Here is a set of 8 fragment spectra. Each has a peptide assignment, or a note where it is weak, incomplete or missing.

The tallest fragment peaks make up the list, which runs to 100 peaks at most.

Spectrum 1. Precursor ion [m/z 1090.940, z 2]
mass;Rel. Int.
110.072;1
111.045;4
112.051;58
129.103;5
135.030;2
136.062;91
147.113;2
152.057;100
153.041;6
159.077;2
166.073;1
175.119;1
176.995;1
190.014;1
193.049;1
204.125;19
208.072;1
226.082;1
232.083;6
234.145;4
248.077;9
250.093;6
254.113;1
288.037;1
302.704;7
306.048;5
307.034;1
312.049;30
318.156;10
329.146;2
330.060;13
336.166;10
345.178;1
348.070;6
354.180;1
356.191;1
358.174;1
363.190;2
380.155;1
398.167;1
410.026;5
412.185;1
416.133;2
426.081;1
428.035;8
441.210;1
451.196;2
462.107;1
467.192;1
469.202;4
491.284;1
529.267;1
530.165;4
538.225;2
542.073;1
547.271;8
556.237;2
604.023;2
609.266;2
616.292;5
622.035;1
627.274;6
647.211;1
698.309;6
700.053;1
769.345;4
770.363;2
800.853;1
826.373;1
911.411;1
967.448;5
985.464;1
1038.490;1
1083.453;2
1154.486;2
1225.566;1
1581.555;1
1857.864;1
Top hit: ASS[+79.9663]TTGSAAAAAAGGGPTS[+79.9663]PSESK, very low; else ASST[+79.9663]TGSAAAAAAGGGPTS[+79.9663]PSESK, very low; else ASSTT[+79.9663]GSAAAAAAGGGPTS[+79.9663]PSESK, very low; else ASSTTGS[+79.9663]AAAAAAGGGPTS[+79.9663]PSESK, very low
Fragment assignments, assuming the first: y1-H2O (129.103), y1 (147.113), b2 (159.077), y2 (234.145), b4-H3PO4 (329.146), y3-H2O (345.178), y3 (363.190), y5-H2O (529.267), y5 (547.271), y6-H3PO4 (616.292), y11-H3PO4 (985.464), y11 (1083.453), y12 (1154.486)

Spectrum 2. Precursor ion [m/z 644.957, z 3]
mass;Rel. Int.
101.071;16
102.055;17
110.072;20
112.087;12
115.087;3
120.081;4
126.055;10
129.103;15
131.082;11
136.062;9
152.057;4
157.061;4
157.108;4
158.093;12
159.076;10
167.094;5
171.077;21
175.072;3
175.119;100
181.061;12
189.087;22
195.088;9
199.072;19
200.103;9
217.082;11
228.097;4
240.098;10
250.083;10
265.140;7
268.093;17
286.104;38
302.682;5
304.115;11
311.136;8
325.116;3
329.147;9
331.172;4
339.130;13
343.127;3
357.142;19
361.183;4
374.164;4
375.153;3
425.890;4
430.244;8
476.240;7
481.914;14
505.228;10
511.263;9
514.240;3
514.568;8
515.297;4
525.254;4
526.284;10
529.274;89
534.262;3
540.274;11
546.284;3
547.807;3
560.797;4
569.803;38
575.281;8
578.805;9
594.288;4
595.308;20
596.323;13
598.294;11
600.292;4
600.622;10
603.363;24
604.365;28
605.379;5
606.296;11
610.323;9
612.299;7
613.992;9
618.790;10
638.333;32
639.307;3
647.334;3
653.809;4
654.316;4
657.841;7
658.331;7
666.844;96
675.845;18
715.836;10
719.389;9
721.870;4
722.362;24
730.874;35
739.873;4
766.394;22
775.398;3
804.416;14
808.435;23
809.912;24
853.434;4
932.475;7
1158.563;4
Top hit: ESSAQGHSSRPIS[+79.9663]PAADR, high
Modifications: phosphorylation on S13; Calculated mass: 1931.8487 Da; Share of listed intensity explained: 63%; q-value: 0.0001; Organism: Neurospora crassa; Order not shown by the fragments: E1-S2, G6-H7, S9-R10, P11-S13, P14-A15, A16-D17
Fragment assignments: Q immonium (101.071), a1 (102.055), H immonium (110.072), R-NH3 immonium (112.087), internal SA-CO (131.082), internal SS-H2O (157.061), y1-H2O (157.108), y1-NH3 (158.093), internal SA (159.076), internal GH-CO (167.094), internal SS (175.072), y1 (175.119), a2 (189.087), internal GH (195.088), b2-H2O (199.072), internal AQ (200.103), b2 (217.082), y5++ (265.140), b3-H2O (286.104), b3 (304.115), internal SSR (331.172), b4-H2O (357.142), y3 (361.183), b4 (375.153), b10-H2O++ (505.228), y5-H2O (511.263), b10++ (514.240), y10-H3PO4++ (526.284), y5 (529.274), y11-H3PO4++ (569.803), y10++ (575.281), y6-H3PO4 (598.294), precursor-H3PO4+++ (612.299), y11++ (618.790), y12-H3PO4++ (638.333), b13-H3PO4++ (653.809), b13-H3PO4++ 13C (654.316), y13-H3PO4++ (666.844), y13++ (715.836), y14-H3PO4++ (730.874), y15-H3PO4++ (766.394), y8-H3PO4 (808.435), y16-H3PO4++ (809.912), y17-H3PO4++ (853.434)

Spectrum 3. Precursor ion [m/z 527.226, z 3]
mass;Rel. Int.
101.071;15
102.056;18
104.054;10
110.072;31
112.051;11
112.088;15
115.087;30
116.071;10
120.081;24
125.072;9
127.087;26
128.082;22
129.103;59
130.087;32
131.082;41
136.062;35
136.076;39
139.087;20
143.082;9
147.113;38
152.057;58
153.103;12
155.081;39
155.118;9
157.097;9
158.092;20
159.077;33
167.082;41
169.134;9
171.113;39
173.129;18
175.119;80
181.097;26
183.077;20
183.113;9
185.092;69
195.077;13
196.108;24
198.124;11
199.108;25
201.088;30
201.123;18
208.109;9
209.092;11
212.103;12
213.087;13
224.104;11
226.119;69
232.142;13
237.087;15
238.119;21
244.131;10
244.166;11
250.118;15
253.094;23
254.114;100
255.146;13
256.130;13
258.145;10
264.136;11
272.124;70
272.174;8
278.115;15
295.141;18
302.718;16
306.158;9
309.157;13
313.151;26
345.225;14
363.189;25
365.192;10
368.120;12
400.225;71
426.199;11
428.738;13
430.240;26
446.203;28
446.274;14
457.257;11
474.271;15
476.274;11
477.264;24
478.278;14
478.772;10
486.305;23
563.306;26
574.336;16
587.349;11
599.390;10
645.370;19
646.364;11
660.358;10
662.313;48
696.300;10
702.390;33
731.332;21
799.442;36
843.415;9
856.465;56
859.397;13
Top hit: SADHDLGGS[+79.9663]PSLSEK, high
Modifications: phosphorylation on S9; Calculated mass: 1578.6563 Da; Share of listed intensity explained: 17%; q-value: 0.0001; Organism: Neurospora crassa; Order not shown by the fragments: S1-A2, D3-G7, G8-S9, S13-E14
Fragment assignments: E immonium (102.056), H immonium (110.072), y1-H2O (129.103), y1-NH3 (130.087), a2 (131.082), y1 (147.113), b2 (159.077), y2-H2O (258.145), y3 (363.189), y7-H3PO4++ (365.192), y4 (476.274), y5 (563.306), y6 (660.358), y13-H3PO4++ (662.313), b7 (696.300)

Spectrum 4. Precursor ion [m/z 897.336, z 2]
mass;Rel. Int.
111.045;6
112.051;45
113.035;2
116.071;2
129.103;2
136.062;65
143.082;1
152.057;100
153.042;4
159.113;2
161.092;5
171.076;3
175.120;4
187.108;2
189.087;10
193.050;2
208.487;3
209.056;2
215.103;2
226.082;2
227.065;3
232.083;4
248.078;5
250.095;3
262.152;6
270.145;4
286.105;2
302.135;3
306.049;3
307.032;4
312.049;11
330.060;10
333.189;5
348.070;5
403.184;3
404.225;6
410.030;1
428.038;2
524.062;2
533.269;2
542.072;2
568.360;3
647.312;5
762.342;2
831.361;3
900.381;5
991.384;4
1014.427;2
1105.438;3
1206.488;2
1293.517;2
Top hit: TSVDSTNC[+57.0215]S[+79.9663]DNEAASR, very high
Modifications: carbamidomethylation on C8 and phosphorylation on S9; Calculated mass: 1792.6571 Da; Share of listed intensity explained: 18%; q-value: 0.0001; Organism: Neurospora crassa; Order not shown by the fragments: T1-S2, V3-D4, S5-S9
Fragment assignments: a2 (161.092), b2-H2O (171.076), y1 (175.120), b2 (189.087), y2 (262.152), b3-H2O (270.145), y3 (333.189), b4 (403.184), y4 (404.225), y5 (533.269), y6 (647.312), y7 (762.342), y8-H3PO4 (831.361), y9-H3PO4 (991.384), y10-H3PO4 (1105.438), y11-H3PO4 (1206.488), y12-H3PO4 (1293.517)

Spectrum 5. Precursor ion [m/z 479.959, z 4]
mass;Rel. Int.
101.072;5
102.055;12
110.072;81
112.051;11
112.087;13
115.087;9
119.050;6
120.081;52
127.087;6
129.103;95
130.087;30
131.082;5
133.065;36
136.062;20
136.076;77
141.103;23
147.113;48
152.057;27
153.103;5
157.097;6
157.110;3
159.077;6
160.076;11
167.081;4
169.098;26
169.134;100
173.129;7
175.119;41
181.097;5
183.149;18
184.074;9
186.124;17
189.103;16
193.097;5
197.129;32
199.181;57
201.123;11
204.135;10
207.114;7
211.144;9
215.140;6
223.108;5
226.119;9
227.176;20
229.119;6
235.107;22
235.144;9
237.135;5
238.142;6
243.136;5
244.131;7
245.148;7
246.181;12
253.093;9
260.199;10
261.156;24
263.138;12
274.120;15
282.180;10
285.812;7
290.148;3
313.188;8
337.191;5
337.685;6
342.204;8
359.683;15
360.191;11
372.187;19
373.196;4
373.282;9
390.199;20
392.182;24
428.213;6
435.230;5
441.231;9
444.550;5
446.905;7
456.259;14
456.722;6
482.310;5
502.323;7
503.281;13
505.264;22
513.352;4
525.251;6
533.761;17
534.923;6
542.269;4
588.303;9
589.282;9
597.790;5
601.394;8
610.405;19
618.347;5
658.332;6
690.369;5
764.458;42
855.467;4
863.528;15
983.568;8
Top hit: S[+79.9663]FGVDHQGPGHGGESGRR, very high
Modifications: phosphorylation on S1; Calculated mass: 1915.8075 Da; Share of listed intensity explained: 22%; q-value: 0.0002; Organism: Neurospora crassa; Order not shown by the fragments: S1-F2, G3-D5, G8-P9, G12-E14, G16-R17
Fragment assignments: Q immonium (101.072), E immonium (102.055), H immonium (110.072), R-NH3 immonium (112.087), F immonium (120.081), y3+++ (130.087), y1-H2O (157.110), y1 (175.119), y4++ (238.142), b3-H3PO4 (274.120), y8+++ (285.812), y7++ (359.683), y8++ (428.213), y13+++ (444.550), y9++ (456.722), y11-NH3++ (525.251), y11++ (533.761), y16+++ (534.923), y12-NH3++ (589.282), y12++ (597.790)

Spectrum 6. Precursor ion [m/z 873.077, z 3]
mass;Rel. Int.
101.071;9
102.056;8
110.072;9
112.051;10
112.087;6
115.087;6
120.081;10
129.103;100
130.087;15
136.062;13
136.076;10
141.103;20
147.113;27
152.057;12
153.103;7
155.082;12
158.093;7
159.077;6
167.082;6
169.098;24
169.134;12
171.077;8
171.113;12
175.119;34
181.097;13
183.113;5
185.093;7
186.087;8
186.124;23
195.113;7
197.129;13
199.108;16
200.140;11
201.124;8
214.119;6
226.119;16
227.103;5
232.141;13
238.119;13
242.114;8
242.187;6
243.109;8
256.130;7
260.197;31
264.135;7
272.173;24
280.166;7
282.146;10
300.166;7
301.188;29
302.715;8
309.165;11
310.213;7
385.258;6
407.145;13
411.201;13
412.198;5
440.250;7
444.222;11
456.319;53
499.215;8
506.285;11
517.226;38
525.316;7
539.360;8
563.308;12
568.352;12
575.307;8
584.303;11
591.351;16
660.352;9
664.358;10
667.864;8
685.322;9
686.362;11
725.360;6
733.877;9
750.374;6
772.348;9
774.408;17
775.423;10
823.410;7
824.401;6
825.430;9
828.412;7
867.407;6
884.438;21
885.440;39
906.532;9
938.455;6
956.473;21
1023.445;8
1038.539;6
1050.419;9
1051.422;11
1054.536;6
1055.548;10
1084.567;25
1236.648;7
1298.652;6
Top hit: KGSEDPASLAKT[+79.9663]PTTEEAST[+79.9663]PVLK, low; else KGSEDPASLAKT[+79.9663]PTTEEAS[+79.9663]TPVLK, very low; else KGSEDPASLAKT[+79.9663]PT[+79.9663]TEEASTPVLK, very low; else KGSEDPASLAKT[+79.9663]PTT[+79.9663]EEASTPVLK, very low
Organism: Neurospora crassa
Fragment assignments, assuming the first: E immonium (102.056), y1-H2O (129.103), y1-NH3 (130.087), y1 (147.113), b2-NH3 (169.098), b2 (186.124), y2-H2O (242.187), b3-NH3 (256.130), y2 (260.197), internal PVL (310.213), internal PASLA (440.250), y4 (456.319), b5-H2O (499.215), b5 (517.226), y5-H3PO4 (539.360), b12-H3PO4++ (584.303), b7 (685.322), b15-H3PO4++ (733.877), b8 (772.348), precursor-NH3+++ (867.407), b9 (885.440), b10-H2O (938.455), b10 (956.473), b11 (1084.567)

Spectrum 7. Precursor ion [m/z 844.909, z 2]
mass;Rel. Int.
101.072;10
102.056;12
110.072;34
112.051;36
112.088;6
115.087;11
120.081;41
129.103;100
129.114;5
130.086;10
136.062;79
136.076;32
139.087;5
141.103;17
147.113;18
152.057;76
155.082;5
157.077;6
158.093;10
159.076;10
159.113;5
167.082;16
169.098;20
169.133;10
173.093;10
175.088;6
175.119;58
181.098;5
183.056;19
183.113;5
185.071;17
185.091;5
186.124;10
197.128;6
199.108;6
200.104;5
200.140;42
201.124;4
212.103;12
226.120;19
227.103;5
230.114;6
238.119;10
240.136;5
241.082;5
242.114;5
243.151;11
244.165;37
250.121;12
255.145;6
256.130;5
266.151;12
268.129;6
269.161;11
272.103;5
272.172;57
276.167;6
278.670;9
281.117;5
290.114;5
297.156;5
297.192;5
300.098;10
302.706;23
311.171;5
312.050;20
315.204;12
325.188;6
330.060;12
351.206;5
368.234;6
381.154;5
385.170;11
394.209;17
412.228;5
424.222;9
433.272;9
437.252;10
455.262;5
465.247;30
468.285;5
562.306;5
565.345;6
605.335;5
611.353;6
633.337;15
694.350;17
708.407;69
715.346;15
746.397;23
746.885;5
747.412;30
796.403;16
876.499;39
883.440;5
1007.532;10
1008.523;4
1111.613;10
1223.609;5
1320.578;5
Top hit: AKS[+79.9663]VSEMPAPPAQAPK, high; else AKSVS[+79.9663]EMPAPPAQAPK, very low
Modifications: phosphorylation on S3; Calculated mass: 1687.8005 Da; Share of listed intensity explained: 28%; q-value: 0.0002; Organism: Neurospora crassa; Order not shown by the fragments: A1-K2, S3-V4, S5-E6, P8-A9, P11-Q13
Fragment assignments, assuming the first: Q immonium (101.072), E immonium (102.056), y1-H2O (129.103), y1-NH3 (130.086), y1 (147.113), b2-NH3 (183.113), b2 (200.140), y2 (244.165), b3-H3PO4 (269.161), y3-H2O (297.192), y3 (315.204), b4-H3PO4 (368.234), b5-H3PO4 (455.262), y6 (611.353), y7 (708.407), b7-H3PO4 (715.346), y9 (876.499), b9-H3PO4 (883.440), y10 (1007.532), y12 (1223.609)

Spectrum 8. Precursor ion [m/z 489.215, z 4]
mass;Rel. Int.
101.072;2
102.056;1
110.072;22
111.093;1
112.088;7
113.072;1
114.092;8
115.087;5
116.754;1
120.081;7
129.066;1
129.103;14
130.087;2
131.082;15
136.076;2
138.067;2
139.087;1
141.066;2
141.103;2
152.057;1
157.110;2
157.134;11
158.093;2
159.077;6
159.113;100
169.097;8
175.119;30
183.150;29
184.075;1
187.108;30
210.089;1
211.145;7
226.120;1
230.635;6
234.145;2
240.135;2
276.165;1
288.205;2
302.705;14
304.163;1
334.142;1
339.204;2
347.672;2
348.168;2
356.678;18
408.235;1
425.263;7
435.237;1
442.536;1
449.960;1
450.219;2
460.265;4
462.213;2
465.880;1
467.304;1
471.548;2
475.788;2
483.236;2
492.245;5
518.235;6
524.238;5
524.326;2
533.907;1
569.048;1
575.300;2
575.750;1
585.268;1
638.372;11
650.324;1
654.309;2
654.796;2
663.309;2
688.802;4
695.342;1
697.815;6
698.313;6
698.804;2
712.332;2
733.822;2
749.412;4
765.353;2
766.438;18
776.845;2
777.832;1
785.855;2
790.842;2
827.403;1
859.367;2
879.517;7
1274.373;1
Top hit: SVVSASS[+79.9663]ASDRDHDRER, low; else SVVS[+79.9663]ASSASDRDHDRER, very low; else SVVSASSAS[+79.9663]DRDHDRER, very low; else SVVSAS[+79.9663]SASDRDHDRER, very low
Organism: Neurospora crassa
Fragment assignments, assuming the first: E immonium (102.056), H immonium (110.072), R-NH3 immonium (112.088), internal SA-CO (131.082), internal SA-H2O (141.066), y1-H2O (157.110), y1-NH3 (158.093), internal SA (159.077), a2 (159.113), b2-H2O (169.097), y1 (175.119), b2 (187.108), y3++ (230.635), y2 (304.163), y5-H2O++ (347.672), y5-NH3++ (348.168), y5++ (356.678), y3 (460.265), y7-H2O++ (483.236), y7++ (492.245), y4 (575.300), y11-H3PO4++ (663.309), b14-H3PO4++ (698.804), y14-H3PO4++ (785.855)

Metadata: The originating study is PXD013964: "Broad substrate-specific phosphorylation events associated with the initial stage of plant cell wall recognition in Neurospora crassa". Species sampled: Neurospora crassa. Enzyme: trypsin. The mass spectrometer used for acquisition was Q Exactive.